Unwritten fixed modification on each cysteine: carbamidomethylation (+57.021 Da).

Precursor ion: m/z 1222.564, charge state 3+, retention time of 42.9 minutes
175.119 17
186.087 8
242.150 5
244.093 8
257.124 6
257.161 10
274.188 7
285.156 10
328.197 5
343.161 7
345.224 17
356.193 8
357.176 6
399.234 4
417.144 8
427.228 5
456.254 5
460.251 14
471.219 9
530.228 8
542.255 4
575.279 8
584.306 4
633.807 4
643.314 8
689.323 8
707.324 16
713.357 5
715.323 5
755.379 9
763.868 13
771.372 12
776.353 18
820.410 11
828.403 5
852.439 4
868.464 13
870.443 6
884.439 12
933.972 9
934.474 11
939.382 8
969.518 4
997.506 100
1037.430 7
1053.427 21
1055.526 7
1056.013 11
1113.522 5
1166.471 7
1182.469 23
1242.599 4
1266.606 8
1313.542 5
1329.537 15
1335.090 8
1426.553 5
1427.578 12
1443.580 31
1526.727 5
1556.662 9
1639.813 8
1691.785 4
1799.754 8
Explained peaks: y1 175.119; y2 274.188; y3 345.224; y4 460.251; y5 575.279; y6 689.323; y7 776.353; y8 939.382; y9 1053.427; y10 1182.469; y11 1329.537; y12 1443.580; y13 1556.662; y15 1799.754; y23++ 1335.090; b3 186.087; b4 285.156; b5 356.193; b6 427.228; b7 542.255; b9 755.379; b10 868.464; b11 997.506; b14 1266.606; b14++ 633.807; b15++ 707.324; b16 1526.727; b16++ 763.868; b17 1639.813; b17++ 820.410; b18++ 884.439; b19++ 933.972; y2-NH3 257.161; y3-NH3 328.197; y12-NH3 1426.553; a6 399.234; internal-LQ 242.150; internal-NE 244.093; internal-VNE 343.161; internal-NEI 357.176; internal-PGDM[Oxidation] 417.144; internal-GRIE 456.254; internal-QVNE 471.219; internal-PGDM[Oxidation]L 530.228; internal-PGDM[Oxidation]LL 643.314; b19++ iso1 934.474
Possible sequences:
1. GGAVAADGRIEPGDM[Oxidation]LLQVNEINFENM[Dioxidation]SNDDAVR [0.90]
Calculated monoisotopic mass: 3664.6734 Da
Share of listed intensity explained: 83%
Cleavages seen: 27 of 33
Protein: Segment polarity protein dishevelled homolog DVL-3 (DVL3, Q92997)
Location: 284-317
Protein's organism: Homo sapiens
Measured neutral mass: 3664.670 Da
Residues the ladder does not order: G1-A3, G8-R9, P12-D14, N20-E21

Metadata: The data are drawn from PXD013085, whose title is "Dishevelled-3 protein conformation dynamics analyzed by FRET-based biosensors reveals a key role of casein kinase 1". This one is from Homo sapiens. The sample: strain: HEK293; material: immunoprecipitated FLAG-DVL3 gel band from cells; genotype: FLAG-DVL3 overexpression; extract: TiO2 phosphopeptide enrichment; method: nanoLC-MS/MS DDA HCD, 65 min gradient. Digestion was done with trypsin. Fragmentation | HCD.